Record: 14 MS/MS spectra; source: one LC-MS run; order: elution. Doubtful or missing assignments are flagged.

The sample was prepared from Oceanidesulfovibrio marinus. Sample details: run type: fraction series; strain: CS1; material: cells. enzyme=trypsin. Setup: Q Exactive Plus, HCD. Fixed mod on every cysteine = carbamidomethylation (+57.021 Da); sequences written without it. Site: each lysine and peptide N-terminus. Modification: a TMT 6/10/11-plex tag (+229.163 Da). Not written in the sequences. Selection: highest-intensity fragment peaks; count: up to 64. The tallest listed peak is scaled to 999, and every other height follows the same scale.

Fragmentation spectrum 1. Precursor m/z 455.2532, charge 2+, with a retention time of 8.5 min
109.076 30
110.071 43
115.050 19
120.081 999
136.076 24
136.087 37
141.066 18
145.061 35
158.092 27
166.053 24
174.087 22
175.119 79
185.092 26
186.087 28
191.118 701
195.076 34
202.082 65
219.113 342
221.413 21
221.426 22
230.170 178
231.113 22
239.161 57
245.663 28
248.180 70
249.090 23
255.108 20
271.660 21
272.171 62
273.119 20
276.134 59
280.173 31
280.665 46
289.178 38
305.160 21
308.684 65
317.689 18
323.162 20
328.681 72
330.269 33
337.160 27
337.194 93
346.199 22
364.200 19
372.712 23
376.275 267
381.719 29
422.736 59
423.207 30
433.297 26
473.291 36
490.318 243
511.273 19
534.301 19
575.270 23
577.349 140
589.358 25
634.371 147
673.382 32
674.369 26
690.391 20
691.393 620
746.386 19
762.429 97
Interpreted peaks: no ion series assigned
Best match: unidentified

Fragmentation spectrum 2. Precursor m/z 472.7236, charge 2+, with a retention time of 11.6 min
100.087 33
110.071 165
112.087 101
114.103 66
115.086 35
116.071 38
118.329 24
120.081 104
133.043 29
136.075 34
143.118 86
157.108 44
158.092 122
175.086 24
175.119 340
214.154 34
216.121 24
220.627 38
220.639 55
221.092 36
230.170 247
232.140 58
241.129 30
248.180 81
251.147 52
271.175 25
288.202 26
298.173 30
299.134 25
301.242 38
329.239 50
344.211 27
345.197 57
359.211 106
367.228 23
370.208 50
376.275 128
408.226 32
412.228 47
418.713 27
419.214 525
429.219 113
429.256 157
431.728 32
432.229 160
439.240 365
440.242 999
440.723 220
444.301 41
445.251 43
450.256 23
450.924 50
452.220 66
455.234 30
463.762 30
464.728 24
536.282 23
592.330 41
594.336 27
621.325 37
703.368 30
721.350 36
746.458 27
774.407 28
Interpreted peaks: no ion series assigned
Best match: unidentified

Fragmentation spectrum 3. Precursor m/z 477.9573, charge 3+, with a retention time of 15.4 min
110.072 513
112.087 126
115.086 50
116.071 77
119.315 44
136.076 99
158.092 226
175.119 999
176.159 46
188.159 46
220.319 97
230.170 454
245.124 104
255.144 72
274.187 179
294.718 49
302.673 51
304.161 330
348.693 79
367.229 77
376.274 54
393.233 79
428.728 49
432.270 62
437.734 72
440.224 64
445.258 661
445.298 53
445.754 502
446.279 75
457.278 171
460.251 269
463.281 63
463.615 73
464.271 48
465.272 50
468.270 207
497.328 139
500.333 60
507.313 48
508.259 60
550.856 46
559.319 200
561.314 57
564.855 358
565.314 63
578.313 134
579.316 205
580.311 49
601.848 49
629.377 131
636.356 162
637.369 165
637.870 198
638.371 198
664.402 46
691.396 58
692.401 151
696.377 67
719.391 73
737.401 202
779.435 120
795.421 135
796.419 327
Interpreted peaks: 175.119 y1+ +R, 304.161 y2+ +E, 432.270 b2+ +TT, 500.333 b5++ +PLK, 564.855 b6++ +E, 629.377 b7++ +E, 158.092 y1-NH3+, 112.087 immonium R-NH3, 230.170 intact tag
Best match: TTPLKEER (prob. 35%)
Probably co-isolated: YTAATHVGEVR/3 at m/z 478.26, with 274.187 y2+, 460.251 y4+, 559.319 y5+, 565.314 b3+, 636.356 b4+, 696.377 y6+, 737.401 b5+

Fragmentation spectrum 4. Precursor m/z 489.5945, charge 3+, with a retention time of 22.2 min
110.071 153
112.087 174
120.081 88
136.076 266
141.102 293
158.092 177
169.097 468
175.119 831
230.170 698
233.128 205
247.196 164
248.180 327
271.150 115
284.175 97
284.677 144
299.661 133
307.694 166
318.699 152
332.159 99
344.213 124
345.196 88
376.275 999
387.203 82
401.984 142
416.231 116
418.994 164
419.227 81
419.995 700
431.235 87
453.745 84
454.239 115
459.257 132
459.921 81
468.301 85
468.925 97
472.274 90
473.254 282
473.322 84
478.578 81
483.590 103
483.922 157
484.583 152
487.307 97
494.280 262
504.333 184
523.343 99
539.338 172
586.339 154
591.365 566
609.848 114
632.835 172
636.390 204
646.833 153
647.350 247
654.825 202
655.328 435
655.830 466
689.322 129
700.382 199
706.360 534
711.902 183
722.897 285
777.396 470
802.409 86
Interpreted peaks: no ion series assigned
Best match: no peptide assigned

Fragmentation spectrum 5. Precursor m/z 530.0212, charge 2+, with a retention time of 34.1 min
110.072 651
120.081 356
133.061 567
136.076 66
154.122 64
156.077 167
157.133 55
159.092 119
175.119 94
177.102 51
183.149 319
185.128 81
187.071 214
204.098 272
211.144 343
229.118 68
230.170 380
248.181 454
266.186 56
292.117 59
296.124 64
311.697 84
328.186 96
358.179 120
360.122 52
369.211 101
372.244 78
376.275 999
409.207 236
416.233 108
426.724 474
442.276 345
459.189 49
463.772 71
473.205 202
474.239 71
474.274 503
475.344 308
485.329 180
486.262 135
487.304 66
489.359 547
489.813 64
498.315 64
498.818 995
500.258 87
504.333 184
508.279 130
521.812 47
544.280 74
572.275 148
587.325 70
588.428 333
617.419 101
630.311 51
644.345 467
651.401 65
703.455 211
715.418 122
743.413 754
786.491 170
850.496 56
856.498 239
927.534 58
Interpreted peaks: no ion series assigned
Best match: unidentified

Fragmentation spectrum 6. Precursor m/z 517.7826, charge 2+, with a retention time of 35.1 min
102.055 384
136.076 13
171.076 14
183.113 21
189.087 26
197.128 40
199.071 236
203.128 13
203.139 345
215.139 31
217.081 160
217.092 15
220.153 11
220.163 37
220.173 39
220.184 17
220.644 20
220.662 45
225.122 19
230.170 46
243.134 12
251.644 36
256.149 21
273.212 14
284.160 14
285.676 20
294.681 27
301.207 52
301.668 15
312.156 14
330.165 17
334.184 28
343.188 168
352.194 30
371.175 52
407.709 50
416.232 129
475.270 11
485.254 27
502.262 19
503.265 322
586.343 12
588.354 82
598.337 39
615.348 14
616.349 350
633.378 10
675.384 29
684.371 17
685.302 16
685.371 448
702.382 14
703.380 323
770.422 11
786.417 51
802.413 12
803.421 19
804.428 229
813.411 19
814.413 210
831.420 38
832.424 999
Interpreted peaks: 203.139 y2+ +LA, 301.207 b1+ +A, 416.232 b2+ +D, 503.265 b3+ +S, 616.349 b4+ +L, 703.380 b5+ +S, 832.424 b6+ +E, 485.254 b3-H2O+, 598.337 b4-H2O+, 685.371 b5-H2O+, 814.413 b6-H2O+, 273.212 a1+, 475.270 a3+, 588.354 a4+, 675.384 a5+, 804.428 a6+, 189.087 internal SE-CO, 199.071 internal SE-H2O, 215.139 internal EL-CO, 217.081 internal SE, 225.122 internal EL-H2O, 243.134 internal EL, 312.156 internal LSE-H2O, 330.165 internal LSE, 102.055 immonium E, 230.170 intact tag
Best match: ADSLSELA (prob. 85%)

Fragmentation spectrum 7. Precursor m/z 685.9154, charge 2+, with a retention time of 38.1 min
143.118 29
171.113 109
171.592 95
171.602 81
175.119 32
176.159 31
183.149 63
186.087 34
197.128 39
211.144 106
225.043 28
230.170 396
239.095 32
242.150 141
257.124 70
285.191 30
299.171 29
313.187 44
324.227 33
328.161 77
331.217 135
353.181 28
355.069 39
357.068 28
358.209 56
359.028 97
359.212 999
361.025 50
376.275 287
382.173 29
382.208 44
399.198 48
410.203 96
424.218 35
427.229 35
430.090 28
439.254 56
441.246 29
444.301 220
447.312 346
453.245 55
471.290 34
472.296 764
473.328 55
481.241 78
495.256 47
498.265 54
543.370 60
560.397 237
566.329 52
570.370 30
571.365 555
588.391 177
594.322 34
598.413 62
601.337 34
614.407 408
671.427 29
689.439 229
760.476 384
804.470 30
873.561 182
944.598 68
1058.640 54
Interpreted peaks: no ion series assigned
Best match: not identified

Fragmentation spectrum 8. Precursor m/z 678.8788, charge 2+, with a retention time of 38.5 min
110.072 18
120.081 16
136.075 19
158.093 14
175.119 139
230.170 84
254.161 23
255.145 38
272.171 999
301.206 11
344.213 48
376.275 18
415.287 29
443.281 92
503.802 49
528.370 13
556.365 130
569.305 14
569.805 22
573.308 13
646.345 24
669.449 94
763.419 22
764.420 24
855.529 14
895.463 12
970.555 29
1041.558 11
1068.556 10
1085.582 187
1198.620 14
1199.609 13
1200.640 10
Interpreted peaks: 175.119 y1+ +R, 272.171 y2+ +P, 344.213 b1+ +N, 443.281 b2+ +V, 556.365 b3+ +I, 669.449 b4+ +I, 855.529 b5+ +W, 970.555 b6+ +D, 1085.582 b7+ +D, 158.093 y1-NH3+, 254.161 y2-H2O+, 255.145 y2-NH3+, 1068.556 b7-NH3+, 415.287 a2+, 528.370 a3+, 230.170 intact tag
Best match: NVIIWDDPR (prob. 98%)

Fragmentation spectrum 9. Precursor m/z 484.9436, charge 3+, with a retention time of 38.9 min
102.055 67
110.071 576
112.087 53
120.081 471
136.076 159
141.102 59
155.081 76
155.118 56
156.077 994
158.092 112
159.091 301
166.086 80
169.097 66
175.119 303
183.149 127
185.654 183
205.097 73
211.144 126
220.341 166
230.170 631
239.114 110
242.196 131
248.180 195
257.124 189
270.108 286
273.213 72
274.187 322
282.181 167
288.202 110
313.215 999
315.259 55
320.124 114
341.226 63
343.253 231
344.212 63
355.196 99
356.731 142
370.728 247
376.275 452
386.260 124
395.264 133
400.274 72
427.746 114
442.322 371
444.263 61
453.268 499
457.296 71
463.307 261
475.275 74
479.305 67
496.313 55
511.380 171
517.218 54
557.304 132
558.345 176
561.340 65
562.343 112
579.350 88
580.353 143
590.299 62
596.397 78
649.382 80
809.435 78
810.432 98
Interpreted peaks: no ion series assigned
Best match: unidentified

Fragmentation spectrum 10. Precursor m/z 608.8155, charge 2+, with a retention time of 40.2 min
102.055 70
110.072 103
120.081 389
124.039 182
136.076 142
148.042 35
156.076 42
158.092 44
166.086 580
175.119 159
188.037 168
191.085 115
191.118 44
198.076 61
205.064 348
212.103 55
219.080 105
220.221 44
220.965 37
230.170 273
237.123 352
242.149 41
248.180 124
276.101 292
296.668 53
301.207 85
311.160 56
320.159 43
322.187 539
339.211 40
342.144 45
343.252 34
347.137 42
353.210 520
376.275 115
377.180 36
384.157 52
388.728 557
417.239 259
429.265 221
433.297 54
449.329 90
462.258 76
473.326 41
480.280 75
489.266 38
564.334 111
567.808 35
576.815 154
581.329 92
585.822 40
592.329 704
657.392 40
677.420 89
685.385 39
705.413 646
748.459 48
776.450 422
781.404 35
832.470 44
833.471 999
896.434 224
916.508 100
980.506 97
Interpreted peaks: no ion series assigned
Best match: no confident match

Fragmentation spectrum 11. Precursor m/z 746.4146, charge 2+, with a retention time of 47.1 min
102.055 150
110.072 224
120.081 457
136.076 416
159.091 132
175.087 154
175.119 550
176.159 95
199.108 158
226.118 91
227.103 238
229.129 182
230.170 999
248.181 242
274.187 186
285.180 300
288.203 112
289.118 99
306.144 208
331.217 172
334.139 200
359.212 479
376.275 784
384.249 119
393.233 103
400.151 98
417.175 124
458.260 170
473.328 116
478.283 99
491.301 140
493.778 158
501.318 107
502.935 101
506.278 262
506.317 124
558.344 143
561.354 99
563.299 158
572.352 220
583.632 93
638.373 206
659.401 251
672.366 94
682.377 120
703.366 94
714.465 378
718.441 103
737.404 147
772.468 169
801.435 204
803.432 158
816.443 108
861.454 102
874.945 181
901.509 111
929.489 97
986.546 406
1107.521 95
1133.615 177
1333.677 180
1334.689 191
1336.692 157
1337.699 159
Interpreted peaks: 175.119 y1+ +R, 493.778 y9++, 1133.615 y10+ +F, 359.212 b1+ +E, 506.278 b2+ +F, 816.443 b5+ +PVN, 986.546 b7+ +VA, 331.217 a1+, 478.283 a2+, 737.404 parent-H2O++, 102.055 immonium E, 120.081 immonium F, 230.170 intact tag
Best match: EFPVNVAMLSR (prob. 70%)

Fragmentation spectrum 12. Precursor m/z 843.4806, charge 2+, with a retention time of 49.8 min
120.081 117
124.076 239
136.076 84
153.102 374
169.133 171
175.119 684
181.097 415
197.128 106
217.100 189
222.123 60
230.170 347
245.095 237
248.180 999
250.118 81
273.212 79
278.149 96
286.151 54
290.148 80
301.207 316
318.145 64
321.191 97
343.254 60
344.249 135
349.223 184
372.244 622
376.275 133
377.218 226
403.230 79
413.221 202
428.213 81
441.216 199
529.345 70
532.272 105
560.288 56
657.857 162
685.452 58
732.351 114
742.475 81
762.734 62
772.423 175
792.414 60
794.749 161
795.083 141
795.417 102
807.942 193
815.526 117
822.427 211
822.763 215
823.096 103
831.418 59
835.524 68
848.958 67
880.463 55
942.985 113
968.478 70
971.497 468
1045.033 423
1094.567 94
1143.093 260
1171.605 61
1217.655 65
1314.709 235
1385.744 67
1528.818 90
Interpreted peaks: 175.119 y1+ +R, 1217.655 y11+, 1314.709 y12+ +P, 657.857 y12++, 1385.744 y13+ +A, 301.207 b1+ +A, 372.244 b2+ +A, 273.212 a1+, 344.249 a2+, 230.170 intact tag
Best match: AAPPVLSVSELMSR (prob. 50%)

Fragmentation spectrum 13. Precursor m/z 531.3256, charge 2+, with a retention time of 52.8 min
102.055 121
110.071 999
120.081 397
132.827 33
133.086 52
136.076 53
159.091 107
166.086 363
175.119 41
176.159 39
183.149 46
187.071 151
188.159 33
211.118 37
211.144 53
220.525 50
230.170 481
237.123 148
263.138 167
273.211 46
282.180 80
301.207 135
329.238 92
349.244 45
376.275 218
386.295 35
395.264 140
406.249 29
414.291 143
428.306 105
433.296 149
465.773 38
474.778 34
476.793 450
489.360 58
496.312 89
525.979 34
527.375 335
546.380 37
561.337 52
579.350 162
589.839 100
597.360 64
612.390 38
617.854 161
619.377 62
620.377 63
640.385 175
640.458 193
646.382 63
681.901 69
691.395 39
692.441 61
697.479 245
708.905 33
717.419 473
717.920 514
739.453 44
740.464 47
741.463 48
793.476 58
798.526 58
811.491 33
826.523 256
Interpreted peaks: no ion series assigned
Best match: no reliable match

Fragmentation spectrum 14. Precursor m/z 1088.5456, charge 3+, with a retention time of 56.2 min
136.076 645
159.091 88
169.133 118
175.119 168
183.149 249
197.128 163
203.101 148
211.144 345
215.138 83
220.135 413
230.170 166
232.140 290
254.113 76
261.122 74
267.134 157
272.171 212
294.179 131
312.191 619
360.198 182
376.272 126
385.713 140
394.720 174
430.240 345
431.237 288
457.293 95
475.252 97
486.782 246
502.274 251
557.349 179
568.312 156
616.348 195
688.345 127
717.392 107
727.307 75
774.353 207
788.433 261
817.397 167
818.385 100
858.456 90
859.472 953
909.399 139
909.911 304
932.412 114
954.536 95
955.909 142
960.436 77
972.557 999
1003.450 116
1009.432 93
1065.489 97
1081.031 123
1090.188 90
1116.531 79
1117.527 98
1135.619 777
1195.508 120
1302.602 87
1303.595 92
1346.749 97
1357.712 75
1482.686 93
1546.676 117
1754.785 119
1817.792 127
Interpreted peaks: no ion series assigned
Best match: none found